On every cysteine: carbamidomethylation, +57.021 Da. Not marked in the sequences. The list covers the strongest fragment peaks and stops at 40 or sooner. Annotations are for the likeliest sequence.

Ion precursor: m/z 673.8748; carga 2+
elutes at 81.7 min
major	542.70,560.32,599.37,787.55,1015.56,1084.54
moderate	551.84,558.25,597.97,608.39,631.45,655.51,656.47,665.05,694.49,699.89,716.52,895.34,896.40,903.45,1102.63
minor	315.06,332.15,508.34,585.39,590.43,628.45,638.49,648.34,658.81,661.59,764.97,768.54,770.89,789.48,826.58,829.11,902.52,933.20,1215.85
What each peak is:
332.15	y3
560.32	b5
631.45	b6
665.05	prec-H2O++
716.52	y7
787.55	y8
789.48	b8
902.52	b9
1015.56	b10
1084.54	b11-H2O
1102.63	b11
1215.85	b12
Sequence: SPDFIAGTLLSLL
Assignment confidence: very strong, 99%
Elemental formula: C63H103N13O19
Calculated monoisotopic mass: 1345.7493 Da
Error: -10.6 ppm
Intensity explained: 39%
Backbone bonds with an ion: 7 of 12
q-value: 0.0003
Termini: one end was not made by the enzyme
Order not shown by the fragments: S1-I5, G7-T8

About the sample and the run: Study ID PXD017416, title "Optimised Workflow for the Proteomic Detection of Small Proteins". Origin (species): Bacillus subtilis subsp. subtilis str. 168. Proteolysis was carried out with trypsin. Fragmentation = CID. Low-resolution MS/MS; allow 0.5 m/z on fragment masses.